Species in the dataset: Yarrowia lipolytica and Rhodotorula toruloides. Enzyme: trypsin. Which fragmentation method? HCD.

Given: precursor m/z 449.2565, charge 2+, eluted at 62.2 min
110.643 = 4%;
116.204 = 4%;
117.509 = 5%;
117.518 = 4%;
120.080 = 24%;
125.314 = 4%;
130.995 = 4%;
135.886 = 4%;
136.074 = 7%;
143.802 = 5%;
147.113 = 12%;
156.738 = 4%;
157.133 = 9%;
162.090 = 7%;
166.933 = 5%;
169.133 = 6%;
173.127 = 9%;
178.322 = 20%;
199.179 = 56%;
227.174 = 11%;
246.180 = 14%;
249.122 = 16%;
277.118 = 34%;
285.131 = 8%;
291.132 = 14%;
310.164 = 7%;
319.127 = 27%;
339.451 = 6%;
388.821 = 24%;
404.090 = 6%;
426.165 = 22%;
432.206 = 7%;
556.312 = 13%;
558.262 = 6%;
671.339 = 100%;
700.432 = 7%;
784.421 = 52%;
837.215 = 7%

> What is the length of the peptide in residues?
7 residues.

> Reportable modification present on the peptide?
No, nothing to report.

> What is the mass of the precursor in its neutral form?
It is 896.498 Da, since (m/z − 1.00728) × 2 gives that value.

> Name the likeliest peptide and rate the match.
LLDYFVK
Estimated confidence: probable

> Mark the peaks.
imm F (120.080); imm Y (136.074); y1 (147.113); a2 (199.179); b2 (227.174); y2 (246.180); internal DYF (426.165); y4 (556.312); y5 (671.339); y6 (784.421)

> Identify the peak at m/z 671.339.
It is y5 at m/z 671.339: the last 5 residues (DYFVK), charge 1+.

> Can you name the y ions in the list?
y1, y2, y4, y5 and y6.

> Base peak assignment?
The identity of the m/z 671.339 peak is y5: the last 5 residues (DYFVK), charge 1+.